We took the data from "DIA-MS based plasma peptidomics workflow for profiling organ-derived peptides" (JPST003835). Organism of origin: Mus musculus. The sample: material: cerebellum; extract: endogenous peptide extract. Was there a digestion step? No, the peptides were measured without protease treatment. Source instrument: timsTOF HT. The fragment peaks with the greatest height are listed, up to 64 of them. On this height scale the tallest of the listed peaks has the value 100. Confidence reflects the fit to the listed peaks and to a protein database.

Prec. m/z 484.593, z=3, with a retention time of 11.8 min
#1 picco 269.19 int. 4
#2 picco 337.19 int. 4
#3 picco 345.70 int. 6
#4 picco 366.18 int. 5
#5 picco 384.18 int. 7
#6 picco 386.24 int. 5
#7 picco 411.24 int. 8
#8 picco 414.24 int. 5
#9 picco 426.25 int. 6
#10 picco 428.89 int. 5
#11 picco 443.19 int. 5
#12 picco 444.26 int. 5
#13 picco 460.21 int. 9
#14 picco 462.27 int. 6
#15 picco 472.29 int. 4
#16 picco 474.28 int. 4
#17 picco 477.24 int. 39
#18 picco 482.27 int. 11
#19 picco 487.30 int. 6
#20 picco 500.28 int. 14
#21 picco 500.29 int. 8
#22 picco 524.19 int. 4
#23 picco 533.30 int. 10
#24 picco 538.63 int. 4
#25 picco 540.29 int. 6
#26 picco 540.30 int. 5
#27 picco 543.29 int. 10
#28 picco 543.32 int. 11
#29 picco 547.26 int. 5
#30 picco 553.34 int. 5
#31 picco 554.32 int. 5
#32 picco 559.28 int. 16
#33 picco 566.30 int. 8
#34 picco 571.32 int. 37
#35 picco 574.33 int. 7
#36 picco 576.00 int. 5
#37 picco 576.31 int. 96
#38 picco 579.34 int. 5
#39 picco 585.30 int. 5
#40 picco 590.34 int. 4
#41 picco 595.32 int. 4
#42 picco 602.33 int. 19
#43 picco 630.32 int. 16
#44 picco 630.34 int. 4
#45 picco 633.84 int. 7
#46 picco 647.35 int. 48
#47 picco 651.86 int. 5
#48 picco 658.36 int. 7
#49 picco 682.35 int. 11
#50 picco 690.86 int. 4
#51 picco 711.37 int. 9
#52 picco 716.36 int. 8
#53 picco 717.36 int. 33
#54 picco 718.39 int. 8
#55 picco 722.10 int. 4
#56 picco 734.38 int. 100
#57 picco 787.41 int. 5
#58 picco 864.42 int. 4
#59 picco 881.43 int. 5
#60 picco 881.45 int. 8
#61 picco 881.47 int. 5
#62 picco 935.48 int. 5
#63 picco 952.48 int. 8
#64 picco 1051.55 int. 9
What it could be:
1) ANSKVAFSAVRSTN, probability 0.99
Mods: none
Molecular formula: C61H102N20O21
Monoisotopic mass: 1450.7528 Da
Matched intensity: 70%
Bonds covered: 10 of 13
From protein: Cerebellin-4 (Cbln4, Q8BME9)
Observed mass: 1450.757 Da
Assigned peaks:
384.18,b4-NH3
386.24,int. SKVA
444.26,int. VRST
460.21,y4-NH3
477.24,y4
482.27,b5-H2O
500.28,b5
543.32,a6
559.28,y5-NH3
571.32,b6
576.31,y5
590.34,y11 2+
630.32,y6-NH3
633.84,y12 2+
647.35,y6
651.86,b13-NH3 2+
682.35,y13-NH3 2+
690.86,y13 2+
716.36,y7-H2O
717.36,y7-NH3
718.39,b7
734.38,y7
787.41,b8-H2O
864.42,y8-NH3
881.45,y8
952.48,y9
1051.55,y10